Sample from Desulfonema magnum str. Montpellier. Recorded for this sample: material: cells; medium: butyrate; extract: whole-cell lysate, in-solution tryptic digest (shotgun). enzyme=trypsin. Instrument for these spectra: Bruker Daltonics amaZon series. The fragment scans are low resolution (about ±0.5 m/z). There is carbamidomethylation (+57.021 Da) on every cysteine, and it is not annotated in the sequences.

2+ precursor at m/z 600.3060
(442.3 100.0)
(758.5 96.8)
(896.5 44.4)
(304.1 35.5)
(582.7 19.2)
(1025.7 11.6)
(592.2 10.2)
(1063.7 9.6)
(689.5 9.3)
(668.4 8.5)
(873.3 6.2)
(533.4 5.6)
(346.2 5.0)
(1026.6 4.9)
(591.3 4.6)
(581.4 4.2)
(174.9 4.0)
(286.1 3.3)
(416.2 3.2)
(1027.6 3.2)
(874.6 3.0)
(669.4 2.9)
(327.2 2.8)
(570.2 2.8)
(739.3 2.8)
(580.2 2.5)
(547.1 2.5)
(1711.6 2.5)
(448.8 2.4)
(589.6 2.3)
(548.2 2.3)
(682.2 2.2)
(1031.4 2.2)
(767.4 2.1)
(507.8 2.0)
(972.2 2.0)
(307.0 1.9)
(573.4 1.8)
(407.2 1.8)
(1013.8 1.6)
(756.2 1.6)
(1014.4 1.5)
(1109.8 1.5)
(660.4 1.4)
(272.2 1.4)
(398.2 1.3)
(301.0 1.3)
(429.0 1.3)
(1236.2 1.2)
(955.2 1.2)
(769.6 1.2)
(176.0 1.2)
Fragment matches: b4 442.3; y6 758.5; b8 896.5; y2 304.1; b9 1025.7; parent-NH3++ 592.2; b6 668.4; y7 873.3; b9 M+1 1026.6; parent-H2O++ 591.3; y1 174.9; y2-H2O 286.1; y3-NH3 416.2; b6 M+1 669.4; b3 327.2; a7 739.3; b8++ 448.8; b7 767.4
Sequence: AVRDPEVEER (prob. 99%)
Molecular formula: C49H82N16O19
Mass error: +2.7 ppm
Matched intensity: 77%
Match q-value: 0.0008
Protein match: AprA (aprA, A6YCU3)
Protein positions: 13-22
Species: Desulfonema magnum
Measured neutral mass: 1198.597 Da